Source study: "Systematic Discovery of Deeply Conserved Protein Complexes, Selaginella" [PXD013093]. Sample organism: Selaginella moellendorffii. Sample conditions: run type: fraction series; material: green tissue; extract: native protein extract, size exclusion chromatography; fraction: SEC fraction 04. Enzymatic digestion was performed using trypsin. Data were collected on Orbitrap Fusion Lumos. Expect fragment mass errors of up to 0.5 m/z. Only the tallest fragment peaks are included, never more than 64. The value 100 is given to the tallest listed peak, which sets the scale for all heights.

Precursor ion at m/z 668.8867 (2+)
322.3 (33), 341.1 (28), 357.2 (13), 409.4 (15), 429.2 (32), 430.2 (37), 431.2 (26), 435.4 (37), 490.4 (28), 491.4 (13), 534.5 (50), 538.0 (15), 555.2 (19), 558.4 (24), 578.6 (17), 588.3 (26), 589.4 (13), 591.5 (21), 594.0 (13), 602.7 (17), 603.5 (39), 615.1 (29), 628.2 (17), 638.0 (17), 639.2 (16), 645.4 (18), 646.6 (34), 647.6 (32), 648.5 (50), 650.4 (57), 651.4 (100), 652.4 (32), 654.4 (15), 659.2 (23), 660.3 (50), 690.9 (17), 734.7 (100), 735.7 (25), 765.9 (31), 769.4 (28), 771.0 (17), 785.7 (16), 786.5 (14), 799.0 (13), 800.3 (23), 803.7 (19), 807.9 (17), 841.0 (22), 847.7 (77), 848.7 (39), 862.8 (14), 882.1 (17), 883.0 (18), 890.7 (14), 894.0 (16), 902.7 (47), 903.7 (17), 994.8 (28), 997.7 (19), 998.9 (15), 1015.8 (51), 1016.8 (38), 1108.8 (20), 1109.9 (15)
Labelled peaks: 322.3 = y2 | 435.4 = y3 | 490.4 = b4 | 534.5 = y4 | 555.2 = y9(2+) | 603.5 = b5 | 647.6 = y5 | 660.3 = precursor-H2O(2+) | 734.7 = y6 | 735.7 = y6+i | 785.7 = b7-H2O | 803.7 = b7 | 847.7 = y7 | 848.7 = y7+i | 902.7 = b8 | 903.7 = b8+i | 994.8 = y8 | 997.7 = b9-H2O | 998.9 = b9-H2O+i | 1015.8 = b9 | 1016.8 = b9+i | 1108.8 = y9 | 1109.9 = y9+i
Proposed peptides:
1. DLNFISLVLFR (secure)
Modified residues: none
Chemical formula: C64H101N15O16
Monoisotopic mass: 1335.7551 Da
Intensity explained: 45%
Cleavages seen: 8 of 10
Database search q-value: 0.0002
Precursor neutral mass: 1335.759 Da
Stretches of unproven order: D1-L2, F10-R11